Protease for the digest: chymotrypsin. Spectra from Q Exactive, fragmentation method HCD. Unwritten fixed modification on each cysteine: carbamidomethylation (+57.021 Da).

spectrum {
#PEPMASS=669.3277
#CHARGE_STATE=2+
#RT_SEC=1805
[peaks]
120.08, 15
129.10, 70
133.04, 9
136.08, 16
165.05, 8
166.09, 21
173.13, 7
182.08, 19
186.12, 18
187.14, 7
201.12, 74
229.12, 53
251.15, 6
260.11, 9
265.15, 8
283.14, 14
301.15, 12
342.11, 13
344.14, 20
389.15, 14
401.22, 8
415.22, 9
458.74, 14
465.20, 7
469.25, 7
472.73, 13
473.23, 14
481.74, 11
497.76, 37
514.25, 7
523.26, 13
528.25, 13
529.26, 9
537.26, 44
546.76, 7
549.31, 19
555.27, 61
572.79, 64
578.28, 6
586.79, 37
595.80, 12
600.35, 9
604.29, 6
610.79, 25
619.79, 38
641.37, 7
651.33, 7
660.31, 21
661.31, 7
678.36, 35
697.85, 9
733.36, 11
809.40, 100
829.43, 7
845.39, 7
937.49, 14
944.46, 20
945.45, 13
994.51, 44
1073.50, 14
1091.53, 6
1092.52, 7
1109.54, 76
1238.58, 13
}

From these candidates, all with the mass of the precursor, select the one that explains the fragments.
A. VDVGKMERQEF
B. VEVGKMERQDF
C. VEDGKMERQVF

Result: C, VEDGKMERQVF. Matching b and y ions: 4 for A, 7 for B and 21 for C.

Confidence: high, 99%
Fragment assignments: 120.08: immonium F | 166.09: y1 | 186.12: internal-GK | 201.12: a2 | 229.12: b2 | 265.15: y2 | 301.15: internal-DGK | 344.14: b3 | 469.25: y7^2+ | 473.23: b8^2+ | 497.76: y8^2+ | 528.25: b9-H2O^2+ | 529.26: b5 | 537.26: b9^2+ | 546.76: y9-NH3^2+ | 549.31: y4 | 555.27: y9^2+ | 586.79: b10^2+ | 610.79: y10-H2O^2+ | 619.79: y10^2+ | 678.36: y5 | 809.40: y6 | 937.49: y7 | 945.45: b8 | 994.51: y8 | 1073.50: b9 | 1091.53: y9-H2O | 1092.52: y9-NH3 | 1109.54: y9 | 1238.58: y10